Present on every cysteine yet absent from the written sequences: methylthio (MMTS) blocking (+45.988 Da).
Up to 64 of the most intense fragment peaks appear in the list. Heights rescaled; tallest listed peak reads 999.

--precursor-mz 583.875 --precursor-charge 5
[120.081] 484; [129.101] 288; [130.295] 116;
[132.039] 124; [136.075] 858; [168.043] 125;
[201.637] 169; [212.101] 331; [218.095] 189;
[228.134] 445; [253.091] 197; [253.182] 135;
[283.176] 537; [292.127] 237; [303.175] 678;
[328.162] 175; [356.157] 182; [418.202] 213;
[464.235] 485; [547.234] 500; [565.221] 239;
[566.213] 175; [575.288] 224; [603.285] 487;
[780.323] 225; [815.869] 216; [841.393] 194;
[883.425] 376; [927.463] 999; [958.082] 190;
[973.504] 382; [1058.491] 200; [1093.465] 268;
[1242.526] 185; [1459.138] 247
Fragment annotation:
  120.081 immonium F
  136.075 immonium Y
  212.101 PN internal
  228.134 QV internal
  253.091 HD internal
  292.127 YQ internal
  303.175 y2
  328.162 AQQ internal
  418.202 y3
  464.235 y8++
  547.234 b10++
  603.285 y5
  780.323 b7
  815.869 b14++
  927.463 y8
  1058.491 y9
  1093.465 b10
Candidates:
* AQHDEAQQNAFYQVLNMPNLNADQR (confidence 90%)
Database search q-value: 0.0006; Protein match: Immunoglobulin G-binding protein A (spa, P38507); Stretches of unproven order: A1-Q7, Q8-A10, F11-V14, L15-N16, P18-L20, N21-A22, Q24-R25

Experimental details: The proteins underwent trypsin digestion. Peptides were fragmented with HCD.